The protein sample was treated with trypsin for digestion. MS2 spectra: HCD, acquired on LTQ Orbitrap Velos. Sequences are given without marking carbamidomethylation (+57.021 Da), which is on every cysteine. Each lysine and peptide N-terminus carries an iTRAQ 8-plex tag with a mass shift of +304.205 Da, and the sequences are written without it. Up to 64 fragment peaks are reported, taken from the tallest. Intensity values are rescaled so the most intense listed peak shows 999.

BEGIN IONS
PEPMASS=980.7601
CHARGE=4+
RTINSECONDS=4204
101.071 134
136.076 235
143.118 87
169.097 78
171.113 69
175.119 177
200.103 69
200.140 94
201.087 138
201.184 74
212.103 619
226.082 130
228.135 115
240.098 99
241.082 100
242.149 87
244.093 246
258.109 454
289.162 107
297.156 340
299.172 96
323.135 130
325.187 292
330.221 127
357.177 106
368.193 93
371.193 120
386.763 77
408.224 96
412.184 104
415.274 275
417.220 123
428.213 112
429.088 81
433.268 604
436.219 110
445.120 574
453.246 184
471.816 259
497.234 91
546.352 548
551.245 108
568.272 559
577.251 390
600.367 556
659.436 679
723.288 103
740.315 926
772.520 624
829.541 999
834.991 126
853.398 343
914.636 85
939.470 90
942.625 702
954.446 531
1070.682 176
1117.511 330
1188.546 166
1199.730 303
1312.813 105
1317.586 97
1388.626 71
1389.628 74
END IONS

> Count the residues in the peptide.
Number of residues: 31.

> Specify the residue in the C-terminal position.
Arginine, i.e. R.

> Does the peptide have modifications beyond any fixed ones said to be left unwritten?
No, none.

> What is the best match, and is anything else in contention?
1) QILLGIQELLNEPNIQDPAQAEAYTIYCQNR	0.99

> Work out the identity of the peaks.
175.12 y1 | 289.16 y2 | 417.22 y3 | 577.25 y4 | 740.32 y5 | 853.40 y6 | 954.45 y7 | 1117.51 y8 | 1188.55 y9 | 1317.59 y10 | 1388.63 y11 | 433.27 b1 | 546.35 b2 | 659.44 b3 | 772.52 b4 | 829.54 b5 | 942.63 b6 | 1070.68 b7 | 1199.73 b8 | 1312.81 b9 | 723.29 y5-NH3 | 914.64 a6 | 143.12 int. LG-CO | 169.10 int. PA | 171.11 int. LG | 200.10 int. AQ | 200.14 int. LN-CO | 201.09 int. AE | 212.10 int. PN | 226.08 int. NE-H2O | 228.14 int. LN | 240.10 int. QE-H2O | 242.15 int. IQ | 244.09 int. NE | 258.11 int. QE | 297.16 int. PAQ | 299.17 int. GIQ | 325.19 int. PNI | 357.18 int. LNE | 368.19 int. PAQA | 371.19 int. IQE | 412.18 int. QDPA | 428.21 int. GIQE | 453.25 int. PNIQ | 497.23 int. PAQAE | 568.27 int. PNIQD | 101.07 immonium Q | 136.08 immonium Y | 1389.63 y11 M+1

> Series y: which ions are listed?
y1, y2, y3, y4, y5, y6, y7, y8, y9, y10 and y11.

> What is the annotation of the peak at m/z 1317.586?
m/z 1317.586, ion y10, the last 10 residues (EAYTIYCQNR), charge 1+.